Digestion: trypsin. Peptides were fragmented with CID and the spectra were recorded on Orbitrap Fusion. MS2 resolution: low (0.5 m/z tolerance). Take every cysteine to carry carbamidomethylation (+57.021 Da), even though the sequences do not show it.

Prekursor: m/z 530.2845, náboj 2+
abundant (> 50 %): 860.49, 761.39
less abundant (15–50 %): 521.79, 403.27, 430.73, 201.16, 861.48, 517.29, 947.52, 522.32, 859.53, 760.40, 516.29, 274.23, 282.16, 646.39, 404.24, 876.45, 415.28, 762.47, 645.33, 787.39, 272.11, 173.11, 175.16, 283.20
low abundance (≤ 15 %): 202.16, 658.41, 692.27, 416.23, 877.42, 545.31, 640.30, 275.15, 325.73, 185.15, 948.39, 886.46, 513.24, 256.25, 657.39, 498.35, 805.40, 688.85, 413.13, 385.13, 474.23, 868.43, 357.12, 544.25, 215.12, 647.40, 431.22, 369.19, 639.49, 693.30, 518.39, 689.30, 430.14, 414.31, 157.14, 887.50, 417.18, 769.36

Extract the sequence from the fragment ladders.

The precursor ion at m/z 530.2845 carries charge 2+, so its neutral mass is 1058.554 Da.

The y ions, taken from the C-terminus, build up from water plus a proton (19.018):
y1 175.16: +156.14 = R
y2 274.23: +99.07 = V
y3 403.27: +129.04 = E
y4 516.29: +113.02 = L/I
y5 645.33: +129.04 = E
y6 760.40: +115.07 = D
y7 859.53: +99.13 = V
Last y ion to MH+: 200.03 = perhaps A + E, or L/I + S, or T + V (order unknown)

b series, N-terminal end first, starting from the mass of a proton (1.007):
b2 201.16: +200.15 = perhaps A + E, or L/I + S, or T + V (order unknown)
b4 415.28: +214.12 = perhaps D + V, or L/I + T (order unknown)
b5 544.25: +128.97 = E
b6 657.39: +113.14 = L/I
From the final b ion to the whole peptide (MH+ minus water): 384.16 = a gap that this step does not resolve

That gives {200.15}VDELEVR; these steps do not settle the rest. Any L could be I.

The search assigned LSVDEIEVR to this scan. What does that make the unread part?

Gap 200.15 -> LS (200.116)
The peptide's calculated mass is 1058.561 Da.

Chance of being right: 0.99
Assigned peaks: y1-18 = 157.14, a2 = 173.11, y1 = 175.16, b2 = 201.16, y2-18 = 256.25, a3 = 272.11, y2 = 274.23, b3-18 = 282.16, y3 = 403.27, b4 = 415.28, y7^2 = 430.73, y4-18 = 498.35, y4 = 516.29, b5 = 544.25, b6-18 = 639.49, y5 = 645.33, b6 = 657.39, y6 = 760.40, y7 = 859.53